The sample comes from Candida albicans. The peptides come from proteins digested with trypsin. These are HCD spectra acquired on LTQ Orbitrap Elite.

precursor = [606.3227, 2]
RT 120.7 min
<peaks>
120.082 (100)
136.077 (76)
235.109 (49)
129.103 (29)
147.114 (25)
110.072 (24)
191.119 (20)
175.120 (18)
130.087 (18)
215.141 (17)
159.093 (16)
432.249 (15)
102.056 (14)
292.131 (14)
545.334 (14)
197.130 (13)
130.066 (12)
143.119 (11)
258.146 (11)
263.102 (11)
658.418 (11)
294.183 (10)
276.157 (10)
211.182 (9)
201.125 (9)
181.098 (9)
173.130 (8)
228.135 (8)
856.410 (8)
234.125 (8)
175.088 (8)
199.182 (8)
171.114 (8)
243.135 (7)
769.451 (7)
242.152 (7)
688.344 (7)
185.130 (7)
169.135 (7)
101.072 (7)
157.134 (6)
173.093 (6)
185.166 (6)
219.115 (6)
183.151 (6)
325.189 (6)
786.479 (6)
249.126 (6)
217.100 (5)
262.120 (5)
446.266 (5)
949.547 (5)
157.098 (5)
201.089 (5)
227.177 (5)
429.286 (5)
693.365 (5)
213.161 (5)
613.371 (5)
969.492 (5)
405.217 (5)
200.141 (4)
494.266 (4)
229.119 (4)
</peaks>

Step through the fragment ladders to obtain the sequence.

The neutral mass of the precursor (m/z 606.3227, 2+) is 1210.631 Da.

y series read C-terminus first; origin at water plus a proton (19.018):
y1 147.114: +128.096 = K
y2 276.157: +129.043 = E
y? 432.249: +156.092 = a gap that fits R, or G + V (order open)
y? 545.334: +113.085 = L/I
y? 658.418: +113.084 = L/I
y? 786.479: +128.061 = Q
y? 949.547: +163.068 = Y
Interval from the last y ion to the full peptide (MH+): 262.09 = a gap that fits D + F, or M + M (order open)

Result: [262.09 Da]YQLL[156.092 Da]EK, incomplete where a mass is shown. Read L as L or I.

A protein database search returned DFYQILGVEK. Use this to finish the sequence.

DF weighs 262.095, for the gap of 262.09.
GV weighs 156.090, for the gap of 156.092.
The peptide's calculated mass is 1210.623 Da.

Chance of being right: 99%
What each peak is:
| m/z | ion |
|---|---|
| 101.07 | Q immonium |
| 102.06 | E immonium |
| 120.08 | F immonium |
| 129.10 | y1-H2O |
| 130.09 | y1-NH3 |
| 136.08 | Y immonium |
| 143.12 | int. LG-CO |
| 147.11 | y1 |
| 157.10 | int. GV |
| 171.11 | int. LG |
| 199.18 | int. IL-CO |
| 201.13 | int. VE-CO |
| 227.18 | int. IL |
| 229.12 | int. VE |
| 235.11 | a2 |
| 242.15 | int. QI |
| 258.15 | y2-H2O |
| 263.10 | b2 |
| 276.16 | y2 |
| 292.13 | int. YQ |
| 405.22 | int. YQI |
| 432.25 | y4 |
| 545.33 | y5 |
| 658.42 | y6 |
| 769.45 | y7-NH3 |
| 786.48 | y7 |
| 949.55 | y8 |